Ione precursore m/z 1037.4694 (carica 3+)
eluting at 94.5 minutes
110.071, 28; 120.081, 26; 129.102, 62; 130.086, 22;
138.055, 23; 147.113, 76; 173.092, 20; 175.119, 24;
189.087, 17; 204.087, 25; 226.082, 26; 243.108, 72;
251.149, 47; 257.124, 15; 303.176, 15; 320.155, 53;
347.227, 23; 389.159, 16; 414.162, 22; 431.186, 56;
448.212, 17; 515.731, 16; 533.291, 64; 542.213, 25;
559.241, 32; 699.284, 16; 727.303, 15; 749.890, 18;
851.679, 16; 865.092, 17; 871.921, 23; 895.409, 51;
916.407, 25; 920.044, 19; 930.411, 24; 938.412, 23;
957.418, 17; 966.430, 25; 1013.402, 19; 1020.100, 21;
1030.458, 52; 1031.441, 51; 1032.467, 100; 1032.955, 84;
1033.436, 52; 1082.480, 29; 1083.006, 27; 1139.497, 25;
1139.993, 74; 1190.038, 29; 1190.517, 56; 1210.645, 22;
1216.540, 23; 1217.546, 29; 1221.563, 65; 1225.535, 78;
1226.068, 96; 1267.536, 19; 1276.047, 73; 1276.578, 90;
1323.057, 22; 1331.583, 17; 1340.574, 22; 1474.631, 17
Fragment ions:
y1 +K	147.11
y3 +SL	347.23
y5 +GE	533.29
y8 +HMD	916.41
y9 +N	1030.46
y9²⁺	515.73
y11 +SV	1216.54
y13 +EE	1474.63
y17²⁺	938.41
y19²⁺ +ST	1032.47
y21²⁺ +DV	1139.50
y22²⁺ +T	1190.04
y23²⁺ +A	1225.54
y24²⁺ +T	1276.05
b2 +ST	189.09
b4 +NQ	431.19
b5 +Q	559.24
y1-H2O	129.10
y1-NH3	130.09
y24-NH3²⁺	1267.54
y25-NH3²⁺	1331.58
b4-NH3	414.16
b5-NH3	542.21
b12-NH3	1217.55
precursor-NH3³⁺	1031.44
H immonium	110.07
y21²⁺ M+1	1139.99
Top hit: STNQQTATDVSTSSNIEESVNHMDGESLK as its M+1 isotope
Assignment confidence: about even, 55%
Other possibilities: STNQQTATDVSTSSN[+0.9840]IEESVNHMDGESLK (less likely, 20%); STNQQTATDVSTSSNIEESVN[+0.9840]HMDGESLK (less likely, 10%)
Species: Homo sapiens
Precursor neutral mass: 3109.386 Da (M+1 peak)

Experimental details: The analysed material came from Homo sapiens. Sample details: strain: primary erythroid progenitor (CFU-E) cells; material: whole cell lysate; clinical group: healthy donor; treatment: unstimulated, growth factor deprived; method: label-free LC-MS/MS, Q Exactive. Proteolytic enzyme: trypsin. The fragments were produced by HCD.